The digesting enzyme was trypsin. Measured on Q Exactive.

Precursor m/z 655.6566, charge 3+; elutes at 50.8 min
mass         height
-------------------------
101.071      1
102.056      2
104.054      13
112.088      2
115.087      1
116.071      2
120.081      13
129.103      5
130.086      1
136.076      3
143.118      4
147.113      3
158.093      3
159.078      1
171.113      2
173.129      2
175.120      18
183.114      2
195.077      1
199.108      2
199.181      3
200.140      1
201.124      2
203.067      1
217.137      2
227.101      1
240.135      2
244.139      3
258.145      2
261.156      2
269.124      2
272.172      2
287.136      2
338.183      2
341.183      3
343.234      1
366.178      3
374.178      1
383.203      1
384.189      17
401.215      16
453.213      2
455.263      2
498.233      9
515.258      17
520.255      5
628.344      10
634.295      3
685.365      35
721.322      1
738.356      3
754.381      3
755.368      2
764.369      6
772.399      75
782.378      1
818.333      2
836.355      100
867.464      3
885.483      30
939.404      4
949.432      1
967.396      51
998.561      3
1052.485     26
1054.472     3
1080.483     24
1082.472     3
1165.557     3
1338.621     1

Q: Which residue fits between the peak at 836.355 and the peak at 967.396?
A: Peak-to-peak difference 131.041; matches methionine (M), residue mass 131.040.

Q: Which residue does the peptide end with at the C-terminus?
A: That is arginine (R).

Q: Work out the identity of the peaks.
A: 102.056 Imm-E, 104.054 Imm-M, 112.088 Imm-R-NH3, 120.081 Imm-F, 143.118 GI-CO internal, 158.093 y1-NH3, 171.113 GI internal, 173.129 LS-CO internal, 175.120 y1, 183.114 LS-H2O internal, 199.108 PE-CO internal, 201.124 LS internal, 203.067 SD internal, 227.101 PE internal, 240.135 LSG-H2O internal, 244.139 b2, 258.145 LSG internal, 287.136 y2-NH3, 374.178 b3-NH3, 383.203 y3-H2O, 384.189 y3-NH3, 401.215 y3, 498.233 y4-NH3, 515.258 y4, 520.255 b4, 628.344 y5, 634.295 b5, 685.365 y6, 721.322 b6, 754.381 y7-H2O, 755.368 y7-NH3, 772.399 y7, 836.355 b7, 867.464 y8-H2O, 885.483 y8, 939.404 a8, 967.396 b8, 998.561 y9, 1052.485 a9, 1080.483 b9

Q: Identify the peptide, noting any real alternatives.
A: SRFENSDMLLSGINPER (almost certain)